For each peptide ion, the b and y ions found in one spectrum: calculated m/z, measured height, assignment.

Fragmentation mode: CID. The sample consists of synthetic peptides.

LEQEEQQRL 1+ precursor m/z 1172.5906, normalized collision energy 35
500.235 2 b4
544.320 12 y4
629.278 1 b5
673.363 19 y5
757.336 2 b6
802.405 2 y6
885.395 3 b7
930.464 39 y7
1041.496 17 b8
1059.506 100 y8

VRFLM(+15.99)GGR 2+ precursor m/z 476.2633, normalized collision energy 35
175.119 25 y1
232.140 2 y2
256.177 35 b2
275.144 1 y5++
289.162 21 y3
332.186 2 b5++
348.679 7 y6++
389.207 5 b7++
403.245 25 b3
436.197 43 y4
516.329 28 b4
549.281 20 y5
663.365 37 b5
696.350 100 y6
720.386 10 b6
777.408 43 b7
852.451 1 y7

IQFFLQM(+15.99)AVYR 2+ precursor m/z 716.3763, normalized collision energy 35
242.150 25 b2
338.182 39 y2
389.218 22 b3
392.195 1 y6++
437.251 16 y3
448.737 2 y7++
508.288 23 y4
522.271 2 y8++
536.287 11 b4
595.805 43 y9++
649.371 16 b5
655.323 22 y5
659.834 12 y10++
777.429 8 b6
783.382 52 y6
896.466 40 y7
924.465 9 b7
995.502 11 b8
1043.534 49 y8
1094.570 32 b9
1190.603 100 y9
1257.634 13 b10
1318.661 1 y10

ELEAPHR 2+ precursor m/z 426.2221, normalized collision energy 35
175.119 25 y1
240.638 8 y4++
243.134 20 b2
305.159 8 y5++
312.178 9 y2
339.166 6 b6++
361.701 28 y6++
372.177 9 b3
409.231 100 y3
443.214 12 b4
480.268 27 y4
540.266 2 b5
609.310 50 y5
677.325 8 b6
722.394 6 y6

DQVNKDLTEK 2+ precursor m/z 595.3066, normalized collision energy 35
244.093 36 b2
276.155 7 y2
293.153 1 b5++
343.161 8 b3
350.667 1 b6++
367.208 1 y6++
377.203 13 y3
407.209 1 b7++
424.230 4 y7++
457.204 4 b4
473.764 26 y8++
490.287 49 y4
522.254 1 b9++
537.793 100 y9++
585.299 4 b5
605.314 21 y5
700.326 40 b6
733.409 18 y6
813.410 10 b7
847.452 65 y7
914.458 8 b8
946.520 46 y8
1043.500 13 b9
1074.579 1 y9

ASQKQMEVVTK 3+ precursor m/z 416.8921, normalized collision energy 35
147.113 2 y1
159.076 17 b2
174.118 1 y3++
208.119 1 b4++
223.652 4 y4++
248.160 6 y2
272.148 3 b5++
287.135 2 b3
288.174 2 y5++
337.668 6 b6++
347.229 23 y3
353.694 7 y6++
402.189 29 b7++
417.723 1 y7++
446.297 40 y4
451.724 12 b8++
481.771 32 y8++
501.258 2 b9++
543.289 7 b5
545.800 100 y9++
551.782 3 b10++
575.340 22 y5
589.316 46 y10++
674.329 4 b6
706.380 7 y6
803.372 4 b7
834.439 2 y7
902.440 1 b8
962.534 1 y8
1001.508 1 b9